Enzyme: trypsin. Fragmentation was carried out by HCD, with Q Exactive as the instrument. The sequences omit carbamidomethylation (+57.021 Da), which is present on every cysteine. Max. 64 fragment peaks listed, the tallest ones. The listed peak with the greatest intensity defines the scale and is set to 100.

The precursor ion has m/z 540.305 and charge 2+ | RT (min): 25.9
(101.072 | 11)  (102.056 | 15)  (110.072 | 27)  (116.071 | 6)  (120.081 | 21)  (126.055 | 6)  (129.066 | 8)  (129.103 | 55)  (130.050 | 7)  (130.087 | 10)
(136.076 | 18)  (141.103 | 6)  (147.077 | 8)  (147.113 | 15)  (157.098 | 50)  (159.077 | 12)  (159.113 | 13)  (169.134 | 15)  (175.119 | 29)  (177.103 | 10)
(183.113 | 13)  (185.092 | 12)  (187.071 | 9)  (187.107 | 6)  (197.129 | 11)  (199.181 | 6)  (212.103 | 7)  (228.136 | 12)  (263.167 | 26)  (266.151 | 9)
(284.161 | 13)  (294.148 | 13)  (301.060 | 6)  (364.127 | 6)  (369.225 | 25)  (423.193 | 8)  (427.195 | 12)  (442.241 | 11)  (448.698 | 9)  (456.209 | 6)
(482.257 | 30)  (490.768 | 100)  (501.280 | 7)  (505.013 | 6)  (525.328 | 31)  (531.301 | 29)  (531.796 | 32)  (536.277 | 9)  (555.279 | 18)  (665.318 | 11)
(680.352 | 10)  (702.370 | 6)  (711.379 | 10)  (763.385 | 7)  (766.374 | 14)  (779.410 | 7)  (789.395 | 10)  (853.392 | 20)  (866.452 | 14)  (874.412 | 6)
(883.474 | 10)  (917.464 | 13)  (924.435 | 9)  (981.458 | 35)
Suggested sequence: VPSVGDRPPR
Probability: 99%
Molecular formula: C46H78N16O14 | Monoisotopic mass: 1078.5883 Da | Share of listed intensity explained: 51% | Order taken from the database: V4-D6
Peak identities:
y9 2+: 490.768
internal-VG-CO: 129.103
internal-VG: 157.098
y4: 525.328
y9-NH3 2+: 482.257
y1: 175.119
prec-H2O 2+: 531.301
y3: 369.225
b6: 555.279
a2: 169.134
y8-NH3: 866.452
internal-SV-CO: 159.113
b3: 284.161
internal-PS: 185.092
b2: 197.129
y8 2+: 442.241
y8: 883.474
y6-NH3: 680.352
b7: 711.379
b3-H2O: 266.151
y7-NH3: 779.410
internal-PSVGD: 456.209
internal-SV: 187.107